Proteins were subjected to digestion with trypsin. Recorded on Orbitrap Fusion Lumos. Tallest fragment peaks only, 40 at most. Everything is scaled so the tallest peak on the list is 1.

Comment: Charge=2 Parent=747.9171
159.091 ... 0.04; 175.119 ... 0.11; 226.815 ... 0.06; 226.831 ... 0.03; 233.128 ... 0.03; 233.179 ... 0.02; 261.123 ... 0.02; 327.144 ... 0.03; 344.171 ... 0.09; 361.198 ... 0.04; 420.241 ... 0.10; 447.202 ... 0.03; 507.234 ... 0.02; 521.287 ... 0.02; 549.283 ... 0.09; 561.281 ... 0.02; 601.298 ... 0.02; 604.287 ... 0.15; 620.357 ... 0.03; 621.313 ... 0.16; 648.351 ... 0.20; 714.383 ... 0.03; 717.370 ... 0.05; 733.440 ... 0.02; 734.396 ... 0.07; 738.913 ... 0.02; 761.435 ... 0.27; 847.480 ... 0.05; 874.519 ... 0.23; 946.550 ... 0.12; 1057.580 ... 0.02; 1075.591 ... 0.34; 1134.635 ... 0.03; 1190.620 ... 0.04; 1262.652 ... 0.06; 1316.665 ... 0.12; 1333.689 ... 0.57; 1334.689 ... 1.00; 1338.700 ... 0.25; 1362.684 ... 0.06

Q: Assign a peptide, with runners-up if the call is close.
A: [TMTpro]-DEVILPYWR (confidence 0.99)

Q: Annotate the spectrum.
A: 159.091 Imm-W; 175.119 y1; 233.128 int(PY-CO); 261.123 int(PY); 344.171 y2-NH3; 361.198 y2; 420.241 b1; 447.202 int(PYW); 507.234 y3-NH3; 521.287 a2; 549.283 b2; 604.287 y4-NH3; 620.357 a3; 621.313 y4; 648.351 b3; 717.370 y5-NH3; 733.440 a4; 734.396 y5; 738.913 p-H2O++; 761.435 b4; 847.480 y6; 874.519 b5; 946.550 y7; 1057.580 y8-H2O; 1075.591 y8; 1134.635 b7